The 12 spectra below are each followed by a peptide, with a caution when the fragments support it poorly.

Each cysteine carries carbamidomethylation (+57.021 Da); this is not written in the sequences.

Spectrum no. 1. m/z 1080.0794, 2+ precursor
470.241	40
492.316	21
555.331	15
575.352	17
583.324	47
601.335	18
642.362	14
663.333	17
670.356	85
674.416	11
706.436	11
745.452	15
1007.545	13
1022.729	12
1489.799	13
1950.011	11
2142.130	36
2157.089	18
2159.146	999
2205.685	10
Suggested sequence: PLVCISPNASLFDAVSSLIR [90%]
Molecular formula: C96H159N25O29S
Observed mass: 2158.144 Da
Ions assigned:
575.35,y5
674.42,y6
745.45,y7
1007.55,y9
1489.80,y14
470.24,b4
583.32,b5
670.36,b6
555.33,a5
642.36,a6
2159.15,precursor

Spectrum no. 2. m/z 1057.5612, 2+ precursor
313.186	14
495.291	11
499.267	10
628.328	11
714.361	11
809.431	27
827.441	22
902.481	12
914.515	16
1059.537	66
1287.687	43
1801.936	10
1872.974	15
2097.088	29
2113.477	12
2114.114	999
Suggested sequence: IQAWQSLPEFGITHFIAR [90%]
Molecular formula: C100H148N26O25
Observed mass: 2113.108 Da
Ions assigned:
914.52,y8
1287.69,y11
1801.94,y15
1872.97,y16
313.19,b3
499.27,b4
714.36,b6
827.44,b7
809.43,b7-H2O
2114.11,precursor

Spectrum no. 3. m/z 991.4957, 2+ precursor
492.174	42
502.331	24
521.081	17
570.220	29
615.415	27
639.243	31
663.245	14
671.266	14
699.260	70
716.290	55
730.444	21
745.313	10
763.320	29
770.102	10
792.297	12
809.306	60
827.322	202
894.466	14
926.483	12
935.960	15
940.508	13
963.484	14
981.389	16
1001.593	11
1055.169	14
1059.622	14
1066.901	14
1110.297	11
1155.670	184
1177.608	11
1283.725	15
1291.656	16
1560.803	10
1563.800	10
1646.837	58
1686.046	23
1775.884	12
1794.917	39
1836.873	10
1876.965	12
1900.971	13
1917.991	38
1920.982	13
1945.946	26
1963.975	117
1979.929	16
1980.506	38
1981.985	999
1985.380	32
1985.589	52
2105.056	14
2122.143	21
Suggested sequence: STFSM[Oxidation]EQPGGTLDLTLIR [90%]
Molecular formula: C85H140N22O30S
Observed mass: 1980.977 Da
Ions assigned:
502.33,y4
615.42,y5
730.44,y6
1001.59,y9
1155.67,y11
1283.73,y12
1646.84,y15
570.22,b5
699.26,b6
827.32,b7
981.39,b9
1775.88,y16-H2O
763.32,b7-CH4SO
809.31,b7-H2O
671.27,a6
1981.99,precursor
492.17,internal SM[Oxidation]EQ

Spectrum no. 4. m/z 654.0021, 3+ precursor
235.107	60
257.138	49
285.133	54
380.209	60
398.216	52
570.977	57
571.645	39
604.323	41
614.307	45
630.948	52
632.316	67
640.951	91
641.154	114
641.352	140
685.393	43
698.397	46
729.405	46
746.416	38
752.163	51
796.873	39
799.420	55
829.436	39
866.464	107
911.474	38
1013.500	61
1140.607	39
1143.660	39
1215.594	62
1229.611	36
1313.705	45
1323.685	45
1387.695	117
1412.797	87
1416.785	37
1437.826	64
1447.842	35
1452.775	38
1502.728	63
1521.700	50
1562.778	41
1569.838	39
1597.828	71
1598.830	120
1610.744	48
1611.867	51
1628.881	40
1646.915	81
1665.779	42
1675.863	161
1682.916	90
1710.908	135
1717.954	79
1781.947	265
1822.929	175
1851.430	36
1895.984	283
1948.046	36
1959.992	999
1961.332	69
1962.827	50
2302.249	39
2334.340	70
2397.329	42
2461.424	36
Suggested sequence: HFLSFLTTM[Oxidation]HRPILAC [99%]
Molecular formula: C89H138N24O22S2
Observed mass: 1958.984 Da
Ions assigned:
729.41,y6
866.46,y7
1013.50,y8
1215.59,y10
1562.78,y13
1675.86,y14
1822.93,y15
285.13,b2
398.22,b3
632.32,b5
1387.70,b11
1597.83,b13
799.42,b13++
1710.91,b14
1781.95,b15
1611.87,y14-CH4SO
829.44,y14-H2O++
380.21,b3-H2O
614.31,b5-H2O
1323.69,b11-CH4SO
1646.92,b14-CH4SO
1717.95,b15-CH4SO
257.14,a2
604.32,a5
1569.84,a13
1682.92,a14
1959.99,precursor
1598.83,b13 13C

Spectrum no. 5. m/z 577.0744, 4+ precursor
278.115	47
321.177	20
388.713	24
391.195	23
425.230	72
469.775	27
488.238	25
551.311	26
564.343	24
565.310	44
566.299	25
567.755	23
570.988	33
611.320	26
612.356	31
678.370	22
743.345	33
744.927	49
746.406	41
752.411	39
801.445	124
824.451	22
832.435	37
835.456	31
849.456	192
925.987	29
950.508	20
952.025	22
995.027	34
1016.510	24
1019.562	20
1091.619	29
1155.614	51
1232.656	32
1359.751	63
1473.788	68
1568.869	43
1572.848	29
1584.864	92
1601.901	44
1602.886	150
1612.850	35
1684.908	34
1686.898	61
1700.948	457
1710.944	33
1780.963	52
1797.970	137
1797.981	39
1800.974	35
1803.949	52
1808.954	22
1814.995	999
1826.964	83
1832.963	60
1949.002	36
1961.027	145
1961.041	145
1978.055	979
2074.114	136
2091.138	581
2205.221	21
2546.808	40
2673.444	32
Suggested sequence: unidentified
Observed mass: 2304.268 Da

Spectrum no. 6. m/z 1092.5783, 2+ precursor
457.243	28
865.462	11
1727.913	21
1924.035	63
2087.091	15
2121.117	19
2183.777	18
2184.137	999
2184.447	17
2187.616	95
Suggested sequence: PYPVPTSDNILIQEQTQLK [60%]
Observed mass: 2183.142 Da
Ions assigned:
1727.91,y15
1924.04,y17
2087.09,y18
457.24,b4

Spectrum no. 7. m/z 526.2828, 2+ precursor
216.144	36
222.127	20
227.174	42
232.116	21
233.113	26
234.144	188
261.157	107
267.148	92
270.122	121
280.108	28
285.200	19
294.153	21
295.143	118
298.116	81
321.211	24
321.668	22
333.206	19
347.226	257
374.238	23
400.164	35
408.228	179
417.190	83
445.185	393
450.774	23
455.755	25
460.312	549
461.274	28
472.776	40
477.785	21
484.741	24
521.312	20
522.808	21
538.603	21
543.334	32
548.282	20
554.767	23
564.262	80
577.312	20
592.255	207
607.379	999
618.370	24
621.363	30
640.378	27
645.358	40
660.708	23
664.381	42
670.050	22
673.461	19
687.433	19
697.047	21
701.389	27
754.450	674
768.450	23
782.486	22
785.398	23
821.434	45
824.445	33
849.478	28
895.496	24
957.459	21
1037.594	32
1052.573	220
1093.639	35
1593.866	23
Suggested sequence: [Glu->pyro-Glu]-EWFFLISK [65%]; else [Glu->pyro-Glu]-EWFFLLSK [10%]
These differ only by I and L, which have the same mass.
Observed mass: 1050.551 Da
Ions assigned, assuming the first:
234.14,y2
347.23,y3
460.31,y4
607.38,y5
754.45,y6
298.12,b2
445.19,b3
592.26,b4
280.11,b2-H2O
270.12,a2
417.19,a3
564.26,a4
227.17,internal LI
261.16,internal FL
267.15,internal FF-CO
295.14,internal FF
408.23,internal FFL
461.27,internal FLIS
521.31,internal FFLI

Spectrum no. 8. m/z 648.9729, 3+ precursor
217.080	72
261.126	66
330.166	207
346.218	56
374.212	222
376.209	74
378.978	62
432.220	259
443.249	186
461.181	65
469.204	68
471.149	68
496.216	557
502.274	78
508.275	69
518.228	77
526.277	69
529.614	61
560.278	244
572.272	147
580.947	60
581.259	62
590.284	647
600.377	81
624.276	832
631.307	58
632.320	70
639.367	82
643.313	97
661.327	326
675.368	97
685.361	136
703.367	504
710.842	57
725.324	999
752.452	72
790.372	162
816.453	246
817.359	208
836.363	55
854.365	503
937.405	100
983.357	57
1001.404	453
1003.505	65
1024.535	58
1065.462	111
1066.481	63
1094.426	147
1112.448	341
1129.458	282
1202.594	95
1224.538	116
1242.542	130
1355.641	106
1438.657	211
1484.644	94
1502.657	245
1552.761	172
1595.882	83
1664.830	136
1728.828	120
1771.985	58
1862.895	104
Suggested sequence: SELLMIIQM[Dioxidation]ETQSSM[Oxidation]R [35%]
Observed mass: 1943.897 Da
Ions assigned:
496.22,y4
624.28,y5
725.32,y6
854.37,y7
1502.66,y12
1728.83,y14
217.08,b2
330.17,b3
443.25,b4
432.22,y4-CH4SO
560.28,y5-CH4SO
661.33,y6-CH4SO
836.36,y7-H2O
1438.66,y12-CH4SO
1484.64,y12-H2O
1664.83,y14-CH4SO

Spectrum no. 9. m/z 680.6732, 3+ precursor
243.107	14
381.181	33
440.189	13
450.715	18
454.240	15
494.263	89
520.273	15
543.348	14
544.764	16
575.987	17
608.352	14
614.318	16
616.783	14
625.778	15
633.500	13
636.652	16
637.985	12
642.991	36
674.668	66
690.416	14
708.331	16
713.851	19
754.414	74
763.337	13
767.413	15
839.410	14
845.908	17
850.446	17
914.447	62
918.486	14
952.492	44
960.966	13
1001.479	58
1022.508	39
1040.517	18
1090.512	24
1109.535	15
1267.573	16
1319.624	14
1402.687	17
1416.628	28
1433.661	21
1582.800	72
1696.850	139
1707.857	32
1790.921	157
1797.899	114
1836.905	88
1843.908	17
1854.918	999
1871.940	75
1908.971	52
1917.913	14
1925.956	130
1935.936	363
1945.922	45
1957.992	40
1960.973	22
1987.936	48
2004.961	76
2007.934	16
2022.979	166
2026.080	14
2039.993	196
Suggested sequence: NAGTNRPQLSSCFLLSM[Oxidation]K [99%]
Molecular formula: C85H142N26O28S2
Observed mass: 2038.998 Da
Ions assigned:
381.18,y3
494.26,y4
754.41,y6
914.45,y7
1001.48,y8
544.76,y9++
713.85,y12++
1582.80,y13
1696.85,y14
1797.90,y15
1854.92,y16
1925.96,y17
243.11,b3
839.41,b8
952.49,b9
520.27,b10++
1433.66,b13
543.35,y5-CH4SO
690.42,y6-CH4SO
850.45,y7-CH4SO
1790.92,y16-CH4SO
1836.91,y16-H2O
440.19,b5-H2O
1022.51,b10-NH3
1109.54,b11-NH3
1416.63,b13-NH3
708.33,b13-H2O++
674.67,precursor-H2O+++
2039.99,precursor

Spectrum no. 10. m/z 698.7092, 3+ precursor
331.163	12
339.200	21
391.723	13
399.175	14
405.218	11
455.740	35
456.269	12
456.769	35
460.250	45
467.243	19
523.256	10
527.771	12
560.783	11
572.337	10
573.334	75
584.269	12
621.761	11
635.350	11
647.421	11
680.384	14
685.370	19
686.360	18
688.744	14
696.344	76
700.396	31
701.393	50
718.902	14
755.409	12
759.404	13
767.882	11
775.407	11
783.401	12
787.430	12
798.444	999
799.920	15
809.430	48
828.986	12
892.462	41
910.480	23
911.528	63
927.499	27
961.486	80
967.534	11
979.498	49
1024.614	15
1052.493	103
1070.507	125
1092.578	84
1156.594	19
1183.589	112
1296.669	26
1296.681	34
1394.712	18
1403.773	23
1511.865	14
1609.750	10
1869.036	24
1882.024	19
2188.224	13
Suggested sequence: NFHPSILTCLLPQLTSPR [99%]
Molecular formula: C94H152N26O26S
Observed mass: 2093.106 Da
Ions assigned:
460.25,y4
573.33,y5
701.39,y6
798.44,y7
911.53,y8
456.27,y8++
1024.61,y9
1511.87,y13
399.18,b3
696.34,b6
809.43,b7
405.22,b7++
910.48,b8
455.74,b8++
1070.51,b9
1183.59,b10
1296.68,b11
892.46,b8-H2O
1052.49,b9-H2O
339.20,internal LPQ

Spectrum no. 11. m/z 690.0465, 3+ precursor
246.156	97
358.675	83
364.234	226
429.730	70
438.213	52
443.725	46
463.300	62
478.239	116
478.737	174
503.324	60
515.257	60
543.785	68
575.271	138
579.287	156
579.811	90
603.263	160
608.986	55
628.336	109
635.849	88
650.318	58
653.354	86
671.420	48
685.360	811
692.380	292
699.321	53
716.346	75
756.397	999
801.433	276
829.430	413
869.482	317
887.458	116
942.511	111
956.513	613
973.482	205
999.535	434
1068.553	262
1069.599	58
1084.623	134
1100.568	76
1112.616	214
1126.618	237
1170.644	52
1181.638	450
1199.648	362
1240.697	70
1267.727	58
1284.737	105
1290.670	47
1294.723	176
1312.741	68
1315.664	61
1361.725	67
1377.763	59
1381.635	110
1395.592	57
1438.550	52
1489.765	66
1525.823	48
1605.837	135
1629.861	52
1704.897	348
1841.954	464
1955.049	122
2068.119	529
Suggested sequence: ILHVDNHIGISIAGLT[Dehydrated]ADAR [60%]; else ILHVDNHIGISIAGLTAD[Dehydrated]AR [25%]
Same sequence; the site is what is uncertain.
Observed mass: 2067.118 Da
Ions assigned, assuming the first:
246.16,y2
515.26,y5
628.34,y6
685.36,y7
756.40,y8
869.48,y9
956.51,y10
1069.60,y11
1126.62,y12
1605.84,y16
1704.90,y17
1841.95,y18
1955.05,y19
364.23,b3
463.30,b4
829.43,b7
942.51,b8
999.54,b9
1112.62,b10
1199.65,b11
1312.74,b12
1181.64,b11-H2O
1294.72,b12-H2O
801.43,a7
1084.62,a10
1284.74,a12
2068.12,precursor

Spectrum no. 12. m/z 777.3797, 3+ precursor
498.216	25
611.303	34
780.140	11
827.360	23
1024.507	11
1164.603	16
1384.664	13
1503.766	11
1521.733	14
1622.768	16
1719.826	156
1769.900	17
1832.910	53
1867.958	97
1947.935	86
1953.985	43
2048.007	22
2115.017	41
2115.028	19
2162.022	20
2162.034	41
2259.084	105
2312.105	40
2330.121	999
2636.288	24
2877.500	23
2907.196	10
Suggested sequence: APDVDLPTHLGLHHHGEEAER [90%]
Molecular formula: C100H152N32O33
Observed mass: 2329.117 Da
Ions assigned:
827.36,y7
1384.66,y12
1521.73,y13
1622.77,y14
1719.83,y15
1832.91,y16
1947.94,y17
2162.03,y19
2259.08,y20
498.22,b5
611.30,b6
1503.77,b14
2330.12,precursor

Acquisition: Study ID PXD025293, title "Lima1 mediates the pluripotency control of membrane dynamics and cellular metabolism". The sample analysed here came from Mus musculus. Digestion was done with trypsin. Mass spectrometer: timsTOF Pro. Processing: isotope clusters collapsed and converted to charge 1; other peaks left as measured.